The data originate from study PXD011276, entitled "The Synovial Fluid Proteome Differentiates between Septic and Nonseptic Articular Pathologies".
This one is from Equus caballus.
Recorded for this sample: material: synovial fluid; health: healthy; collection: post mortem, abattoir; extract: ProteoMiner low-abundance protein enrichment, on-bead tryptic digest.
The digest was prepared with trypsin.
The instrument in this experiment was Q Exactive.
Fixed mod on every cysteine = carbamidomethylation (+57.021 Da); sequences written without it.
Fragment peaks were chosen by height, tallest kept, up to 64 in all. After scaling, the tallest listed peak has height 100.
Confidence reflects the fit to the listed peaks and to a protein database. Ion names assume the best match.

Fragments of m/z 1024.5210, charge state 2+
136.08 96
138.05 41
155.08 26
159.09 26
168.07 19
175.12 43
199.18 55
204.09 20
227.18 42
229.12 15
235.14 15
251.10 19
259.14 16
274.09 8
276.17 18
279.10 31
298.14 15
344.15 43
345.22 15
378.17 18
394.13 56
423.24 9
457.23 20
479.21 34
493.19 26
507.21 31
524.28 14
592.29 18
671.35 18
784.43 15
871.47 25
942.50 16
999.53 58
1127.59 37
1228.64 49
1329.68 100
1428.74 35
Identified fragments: 175.12 -> y1 +R | 276.17 -> y2 +T | 423.24 -> y3 +F | 524.28 -> y4 +T | 671.35 -> y5 +F | 784.43 -> y6 +L | 871.47 -> y7 +S | 942.50 -> y8 +A | 999.53 -> y9 +G | 1127.59 -> y10 +Q | 1228.64 -> y11 +T | 1329.68 -> y12 +T | 1428.74 -> y13 +V | 227.18 -> b2 +IL | 457.23 -> b4 +DD | 259.14 -> y2-NH3 | 199.18 -> a2 | 229.12 -> internal-LD | 251.10 -> internal-DY-CO | 279.10 -> internal-DY | 344.15 -> internal-LDD | 378.17 -> internal-DYV | 394.13 -> internal-DDY | 479.21 -> internal-DYVT | 493.19 -> internal-DDYV | 507.21 -> internal-LDDY | 136.08 -> imm(Y)
Peptide matches:
  ILDDYVTTQGASLFTFTR, probability 99%
Molecular formula: C93H142N22O30; Monoisotopic mass: 2047.0262 Da; Precursor error: +0.6 ppm; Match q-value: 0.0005; Source protein: Plasminogen (PLG, A0A9L0SQ87); Observed mass: 2047.027 Da